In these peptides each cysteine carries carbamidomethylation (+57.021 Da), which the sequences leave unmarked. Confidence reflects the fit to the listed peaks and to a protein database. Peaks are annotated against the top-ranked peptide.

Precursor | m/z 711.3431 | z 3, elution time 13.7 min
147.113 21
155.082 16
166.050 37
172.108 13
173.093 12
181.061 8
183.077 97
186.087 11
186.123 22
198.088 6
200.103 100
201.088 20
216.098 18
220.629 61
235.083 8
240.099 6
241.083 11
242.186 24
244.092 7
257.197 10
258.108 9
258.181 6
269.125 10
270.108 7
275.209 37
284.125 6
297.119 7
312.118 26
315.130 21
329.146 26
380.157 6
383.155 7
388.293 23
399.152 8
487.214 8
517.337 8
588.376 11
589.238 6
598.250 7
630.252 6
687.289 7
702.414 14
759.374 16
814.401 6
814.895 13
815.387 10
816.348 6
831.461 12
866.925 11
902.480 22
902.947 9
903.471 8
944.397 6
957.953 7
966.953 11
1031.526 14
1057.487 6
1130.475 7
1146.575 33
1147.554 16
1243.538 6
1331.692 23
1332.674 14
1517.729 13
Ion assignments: 147.11 = y1; 275.21 = y2; 388.29 = y3; 517.34 = y4; 588.38 = y5; 702.41 = y6; 831.46 = y7; 902.48 = y8; 1031.53 = y9; 1146.58 = y10; 1331.69 = y12; 1517.73 = y14; 759.37 = y14^2+; 866.93 = y16^2+; 966.95 = y18^2+; 200.10 = b2; 329.15 = b3; 487.21 = b5; 257.20 = y2-18; 258.18 = y2-17; 814.40 = y15-18^2+; 814.90 = y15-17^2+; 957.95 = y18-18^2+; 183.08 = b2-17; 312.12 = b3-17; 383.16 = b4-17; 598.25 = b6-17; 172.11 = a2; 173.09 = internal-EA-28; 186.09 = internal-QG; 186.12 = internal-GK; 198.09 = internal-SQ-18; 201.09 = internal-EA; 216.10 = internal-SQ; 240.10 = internal-QE-18; 242.19 = internal-LK; 244.09 = internal-EN; 258.11 = internal-QE; 297.12 = internal-QGE-18; 315.13 = internal-QGE
Assignment: AQEASQGEGKDEAENAELKK - 99%
Molecular formula: C86H142N26O37
Calculated mass: 2131.0029 Da
Mass error: +2.1 ppm
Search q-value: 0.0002
Protein: Rhoptry neck protein 3 (PF3D7_1252100, Q8I4R5)
Protein positions: 978-997

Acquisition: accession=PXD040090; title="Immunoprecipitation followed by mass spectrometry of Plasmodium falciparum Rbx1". The biological material was derived from Plasmodium falciparum 3D7. Parasite lysates (NP-40) immunoprecipitated with Myc-Trap beads; eluates stacked on SDS-PAGE, in-gel trypsin digestion; LC-MS/MS on Q Exactive HF with HCD fragmentation. Protease: trypsin. Note that the data were acquired on Q Exactive HF with HCD fragmentation.